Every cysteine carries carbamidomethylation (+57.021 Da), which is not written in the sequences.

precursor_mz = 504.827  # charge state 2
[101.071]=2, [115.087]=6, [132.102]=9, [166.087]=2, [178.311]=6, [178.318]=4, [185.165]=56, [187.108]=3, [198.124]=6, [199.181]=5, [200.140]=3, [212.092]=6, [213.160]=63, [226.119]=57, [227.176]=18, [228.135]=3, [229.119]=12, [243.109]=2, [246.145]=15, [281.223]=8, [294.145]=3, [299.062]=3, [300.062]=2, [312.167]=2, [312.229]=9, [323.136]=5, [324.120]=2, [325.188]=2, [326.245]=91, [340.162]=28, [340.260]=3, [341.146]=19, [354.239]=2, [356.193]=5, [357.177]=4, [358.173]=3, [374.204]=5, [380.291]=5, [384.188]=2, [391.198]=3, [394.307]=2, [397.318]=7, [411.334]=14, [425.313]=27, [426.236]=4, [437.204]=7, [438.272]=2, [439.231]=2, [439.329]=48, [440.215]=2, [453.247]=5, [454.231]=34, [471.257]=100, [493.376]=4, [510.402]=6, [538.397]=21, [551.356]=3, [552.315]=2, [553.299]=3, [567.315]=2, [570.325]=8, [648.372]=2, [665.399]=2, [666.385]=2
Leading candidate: LVILVPQNL (firm, 99%)
Chemical formula: C48H85N11O12
Calculated mass: 1007.6379 Da
Bond coverage: 7 of 8
Protein: Plasma protease C1 inhibitor (SERPING1, P05155)
Residues: 355-363
Organism: Homo sapiens
Measured neutral mass: 1007.639 Da
Stretches of unproven order: L1-V2
Fragment ions:
- y1 +L, 132.102
- y2 +N, 246.145
- y3 +Q, 374.204
- y4 +P, 471.257
- y5 +V, 570.325
- b2 +LV, 213.160
- b3 +I, 326.245
- b4 +L, 439.329
- b5 +V, 538.397
- y2-18, 228.135
- y2-17, 229.119
- y3-18, 356.193
- y3-17, 357.177
- y4-18, 453.247
- y4-17, 454.231
- y5-17, 553.299
- y6-17, 666.385
- a2, 185.165
- a4, 411.334
- a5, 510.402
- internal PQ-28, 198.124
- internal IL-28, 199.181
- internal PQ, 226.119
- internal IL, 227.176
- internal QN, 243.109
- internal VPQ, 325.188
- internal PQN, 340.162
- internal VILV, 425.313
- internal LVPQ, 438.272
- internal VPQN, 439.231
- imm(Q), 101.071

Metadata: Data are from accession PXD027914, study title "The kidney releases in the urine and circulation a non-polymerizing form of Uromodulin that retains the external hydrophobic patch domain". This sample is of Homo sapiens origin. Recorded for this sample: method: Orbitrap Fusion Lumos, chymotrypsin digest, EThcD. Digestion was done with chymotrypsin. Fragmentation = HCD.